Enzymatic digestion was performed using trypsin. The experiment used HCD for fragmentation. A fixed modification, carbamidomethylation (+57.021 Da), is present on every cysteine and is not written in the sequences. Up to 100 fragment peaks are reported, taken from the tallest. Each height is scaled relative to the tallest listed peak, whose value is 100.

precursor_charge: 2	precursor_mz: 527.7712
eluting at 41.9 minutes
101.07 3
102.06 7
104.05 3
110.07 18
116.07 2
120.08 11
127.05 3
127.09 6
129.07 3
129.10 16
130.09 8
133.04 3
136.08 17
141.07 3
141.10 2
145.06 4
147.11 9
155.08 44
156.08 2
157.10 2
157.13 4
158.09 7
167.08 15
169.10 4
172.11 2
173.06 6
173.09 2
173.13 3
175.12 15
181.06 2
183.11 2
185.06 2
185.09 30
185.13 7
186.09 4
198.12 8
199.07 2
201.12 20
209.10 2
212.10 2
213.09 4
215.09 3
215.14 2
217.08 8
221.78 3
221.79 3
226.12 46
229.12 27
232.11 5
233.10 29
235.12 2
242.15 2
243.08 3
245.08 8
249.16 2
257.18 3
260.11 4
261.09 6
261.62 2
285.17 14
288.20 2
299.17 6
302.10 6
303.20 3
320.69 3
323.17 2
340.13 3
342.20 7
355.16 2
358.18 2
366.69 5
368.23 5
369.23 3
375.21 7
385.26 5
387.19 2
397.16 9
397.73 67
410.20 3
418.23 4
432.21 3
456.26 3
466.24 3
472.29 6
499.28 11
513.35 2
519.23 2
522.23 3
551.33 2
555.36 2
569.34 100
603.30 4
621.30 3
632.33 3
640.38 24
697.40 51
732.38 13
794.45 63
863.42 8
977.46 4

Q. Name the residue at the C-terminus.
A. That is arginine (R).

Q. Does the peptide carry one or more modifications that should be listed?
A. No, none.

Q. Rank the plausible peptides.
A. EMPGAPSPLR
Estimated confidence: 0.99
Other candidates: none close

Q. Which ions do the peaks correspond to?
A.
101.07: internal GA-CO
102.06: a1
104.05: M immonium
127.09: internal PG-CO
129.07: internal GA
141.10: internal AP-CO
155.08: internal PG
157.10: internal PS-CO
158.09: y1-NH3
167.08: internal PS-H2O
169.10: internal AP
175.12: y1
185.09: internal PS
226.12: internal PGA
233.10: a2
243.08: b2-H2O
261.09: b2
285.17: y5++
288.20: y2
320.69: y6++
323.17: internal PGAP
340.13: b3-H2O
368.23: y3-NH3
385.26: y3
397.16: b4-H2O
397.73: y8++
410.20: internal PGAPS
472.29: y4
551.33: y5-H2O
569.34: y5
640.38: y6
697.40: y7
794.45: y8
Probable co-eluting peptide: DEVCVNPYHYQR [z=3] - b2 245.08, y3 466.24, y4 603.30, y6 863.42, y7 977.46